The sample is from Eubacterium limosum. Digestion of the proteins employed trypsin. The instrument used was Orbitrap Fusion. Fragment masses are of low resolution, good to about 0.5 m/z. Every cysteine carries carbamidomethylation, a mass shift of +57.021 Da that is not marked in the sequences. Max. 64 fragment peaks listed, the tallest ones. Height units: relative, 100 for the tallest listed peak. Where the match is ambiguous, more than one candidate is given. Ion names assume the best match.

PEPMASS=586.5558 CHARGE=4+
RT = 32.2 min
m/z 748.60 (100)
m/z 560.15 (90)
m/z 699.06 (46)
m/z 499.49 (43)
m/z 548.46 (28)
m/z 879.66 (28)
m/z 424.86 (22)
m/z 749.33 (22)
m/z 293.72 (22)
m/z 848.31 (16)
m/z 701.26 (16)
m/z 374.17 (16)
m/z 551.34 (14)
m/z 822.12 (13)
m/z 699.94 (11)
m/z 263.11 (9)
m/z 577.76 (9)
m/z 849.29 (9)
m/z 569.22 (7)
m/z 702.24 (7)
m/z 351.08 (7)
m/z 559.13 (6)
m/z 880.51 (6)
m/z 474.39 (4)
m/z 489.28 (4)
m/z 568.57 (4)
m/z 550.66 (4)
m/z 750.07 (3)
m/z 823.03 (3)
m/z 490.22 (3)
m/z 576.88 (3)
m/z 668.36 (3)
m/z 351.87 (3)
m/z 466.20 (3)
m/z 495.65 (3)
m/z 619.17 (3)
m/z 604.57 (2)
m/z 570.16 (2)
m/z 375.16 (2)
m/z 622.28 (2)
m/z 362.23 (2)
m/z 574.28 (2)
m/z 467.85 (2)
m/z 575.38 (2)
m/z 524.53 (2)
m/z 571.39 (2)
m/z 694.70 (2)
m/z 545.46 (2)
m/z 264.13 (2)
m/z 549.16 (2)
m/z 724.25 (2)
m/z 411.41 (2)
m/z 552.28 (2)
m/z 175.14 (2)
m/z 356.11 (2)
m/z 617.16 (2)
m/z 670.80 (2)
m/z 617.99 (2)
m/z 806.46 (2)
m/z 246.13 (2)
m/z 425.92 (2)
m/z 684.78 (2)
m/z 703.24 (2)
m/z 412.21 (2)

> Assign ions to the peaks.
| m/z | ion |
|---|---|
| 374.17 | y3 +QAR |
| 489.28 | y4 +D |
| 293.72 | y5^2 +P |
| 701.26 | y6 +D |
| 848.31 | y7 +F |
| 424.86 | y7^2 |
| 474.39 | y8^2 +V |
| 466.20 | b4 |
| 467.85 | b8^2 |
| 699.06 | b12^2 |
| 748.60 | b13^2 +V |
| 499.49 | b13^3 |
| 822.12 | b14^2 +F |
| 548.46 | b14^3 |
| 879.66 | b15^2 +D |
| 551.34 | a5 |
| 560.15 | b10-H2O^2 or b10-NH3^2 |
| 375.16 | y3 13C |
| 702.24 | y6 13C |
| 849.29 | y7 13C |

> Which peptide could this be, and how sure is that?
KAHELELLTTPYVFDPDQAR
Reliability: 99%

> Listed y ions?
y3, y4, y5, y6, y7 and y8.

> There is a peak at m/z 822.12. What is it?
Identity of m/z 822.12: b14^2 - the first 14 residues (KAHELELLTTPYVF), charge 2+.

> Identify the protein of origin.
Phosphoenolpyruvate hydrolase family protein (B2M23_05605, A0AAC9QSX3), residues 151 to 170.

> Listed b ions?
b4, b8, b12, b13, b14 and b15.